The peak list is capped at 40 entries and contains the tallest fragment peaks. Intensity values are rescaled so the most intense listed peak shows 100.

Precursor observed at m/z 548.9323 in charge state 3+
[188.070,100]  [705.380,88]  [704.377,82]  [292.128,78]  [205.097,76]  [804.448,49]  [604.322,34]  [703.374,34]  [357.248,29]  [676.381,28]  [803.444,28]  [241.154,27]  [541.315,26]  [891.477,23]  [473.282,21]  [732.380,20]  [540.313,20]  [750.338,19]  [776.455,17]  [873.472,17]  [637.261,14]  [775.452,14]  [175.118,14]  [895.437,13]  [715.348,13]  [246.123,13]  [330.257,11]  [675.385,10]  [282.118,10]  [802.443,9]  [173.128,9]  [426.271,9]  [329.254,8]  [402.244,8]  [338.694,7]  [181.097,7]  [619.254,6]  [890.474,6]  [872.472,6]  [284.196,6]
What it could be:
* GHSPEEIYQMALNR [99%]
Chemical formula: C70H109N21O23S; Calculated monoisotopic mass: 1643.7726 Da; Precursor mass error: +1.5 ppm; Share of listed intensity explained: 16%; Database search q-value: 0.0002; Neutral mass: 1643.775 Da; Order not shown by the fragments: G1-S3, P4-E6, L12-N13
Ion assignments:
[188.070,100](unassigned)  [705.380,88](unassigned)  [704.377,82](unassigned)  [292.128,78](unassigned)  [205.097,76](unassigned)  [804.448,49](unassigned)  [604.322,34](y5)  [703.374,34](unassigned)  [357.248,29](unassigned)  [676.381,28](unassigned)  [803.444,28](unassigned)  [241.154,27](unassigned)  [541.315,26](unassigned)  [891.477,23](unassigned)  [473.282,21](y4)  [732.380,20](y6)  [540.313,20](unassigned)  [750.338,19](b7)  [776.455,17](unassigned)  [873.472,17](unassigned)  [637.261,14](b6)  [775.452,14](unassigned)  [175.118,14](y1)  [895.437,13](y7)  [715.348,13](y6-NH3)  [246.123,13](unassigned)  [330.257,11](unassigned)  [675.385,10](unassigned)  [282.118,10](b3)  [802.443,9](unassigned)  [173.128,9](unassigned)  [426.271,9](unassigned)  [329.254,8](unassigned)  [402.244,8](y3)  [338.694,7](unassigned)  [181.097,7](unassigned)  [619.254,6](unassigned)  [890.474,6](unassigned)  [872.472,6](unassigned)  [284.196,6](unassigned)

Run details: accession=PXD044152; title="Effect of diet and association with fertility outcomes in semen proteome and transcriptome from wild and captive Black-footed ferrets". The specimen is from Mustela nigripes. Conditions of this sample: material: semen (pooled by diet group); method: C18 nanoLC 60 min, Orbitrap Exploris 480, data-dependent acquisition. The proteins had been digested by trypsin.